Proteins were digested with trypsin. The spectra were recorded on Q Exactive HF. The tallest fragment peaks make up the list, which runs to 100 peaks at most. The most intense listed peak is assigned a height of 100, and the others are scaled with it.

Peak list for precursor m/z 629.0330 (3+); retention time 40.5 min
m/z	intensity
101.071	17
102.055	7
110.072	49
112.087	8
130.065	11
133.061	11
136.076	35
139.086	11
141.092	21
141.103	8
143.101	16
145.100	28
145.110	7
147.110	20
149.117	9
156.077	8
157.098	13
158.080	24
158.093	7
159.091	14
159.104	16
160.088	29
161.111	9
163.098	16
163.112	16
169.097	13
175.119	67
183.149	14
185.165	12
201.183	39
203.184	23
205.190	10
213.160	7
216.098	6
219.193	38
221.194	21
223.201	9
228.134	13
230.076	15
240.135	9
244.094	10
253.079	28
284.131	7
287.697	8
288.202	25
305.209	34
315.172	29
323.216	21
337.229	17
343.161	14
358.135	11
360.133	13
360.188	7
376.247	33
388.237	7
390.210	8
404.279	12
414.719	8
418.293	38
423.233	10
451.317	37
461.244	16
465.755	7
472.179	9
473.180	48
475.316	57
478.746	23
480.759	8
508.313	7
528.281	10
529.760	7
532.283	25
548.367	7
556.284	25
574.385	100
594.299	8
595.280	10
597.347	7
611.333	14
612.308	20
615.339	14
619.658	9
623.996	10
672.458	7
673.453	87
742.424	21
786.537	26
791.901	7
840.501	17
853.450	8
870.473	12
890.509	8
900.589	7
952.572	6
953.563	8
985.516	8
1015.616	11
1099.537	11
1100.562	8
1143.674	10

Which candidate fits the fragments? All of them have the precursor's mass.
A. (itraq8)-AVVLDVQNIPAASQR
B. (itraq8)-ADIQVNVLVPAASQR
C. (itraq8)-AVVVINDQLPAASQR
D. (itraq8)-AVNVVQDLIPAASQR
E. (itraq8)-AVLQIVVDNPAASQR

Answer: C
How many b and y ions match? 10 for A, 6 for B, 17 for C, 9 for D and 7 for E.

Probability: 99%
Ions assigned: 101.071 [imm(Q)] | 112.087 [imm(R-NH3)] | 158.093 [y1-NH3+] | 175.119 [y1+] | 240.135 [int. PAA] | 315.172 [y6++] | 343.161 [int. IND] | 358.135 [int. NDQ] | 376.247 [b1+] | 390.210 [y3+] | 461.244 [y4+] | 475.316 [b2+] | 532.283 [y5+] | 574.385 [b3+] | 611.333 [y6-H2O+] | 612.308 [y6-NH3+] | 673.453 [b4+] | 742.424 [y7+] | 786.537 [b5+] | 853.450 [y8-NH3+] | 870.473 [y8+] | 900.589 [b6+] | 985.516 [y9+] | 1015.616 [b7+] | 1099.537 [y10+] | 1143.674 [b8+]